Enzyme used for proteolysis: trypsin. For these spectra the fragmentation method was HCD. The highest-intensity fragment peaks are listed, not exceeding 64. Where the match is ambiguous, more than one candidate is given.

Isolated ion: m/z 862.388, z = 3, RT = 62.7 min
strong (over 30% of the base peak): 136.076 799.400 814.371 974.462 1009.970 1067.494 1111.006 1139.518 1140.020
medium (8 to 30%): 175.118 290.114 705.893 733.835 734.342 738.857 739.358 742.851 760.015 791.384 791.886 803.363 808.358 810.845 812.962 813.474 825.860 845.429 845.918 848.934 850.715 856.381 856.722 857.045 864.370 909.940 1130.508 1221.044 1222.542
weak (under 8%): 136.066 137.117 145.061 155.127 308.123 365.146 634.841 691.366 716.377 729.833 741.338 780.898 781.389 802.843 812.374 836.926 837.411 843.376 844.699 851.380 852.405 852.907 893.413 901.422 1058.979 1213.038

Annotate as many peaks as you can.
136.076 imm Y; 145.061 b2; 175.118 y1; 290.114 b3-H2O; 308.123 b3; 365.146 b4; 634.841 y10^2; 716.377 y11^2; 760.015 y19^3; 780.898 y12^2; 814.371 y20^3; 843.376 y21^3; 856.381 precursor-H2O^3; 856.722 precursor-H2O^3 13C; 901.422 y14-NH3^2; 909.940 y14^2; 974.462 y15^2; 1009.970 y16^2; 1058.979 y17-NH3^2; 1067.494 y17^2; 1111.006 y18^2; 1130.508 y19-H2O^2; 1139.518 y19^2; 1140.020 y19^2 13C; 1221.044 y20^2

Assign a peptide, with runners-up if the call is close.
GSYGSDAEEEEYRQQLSEHSKR (very high, 99%)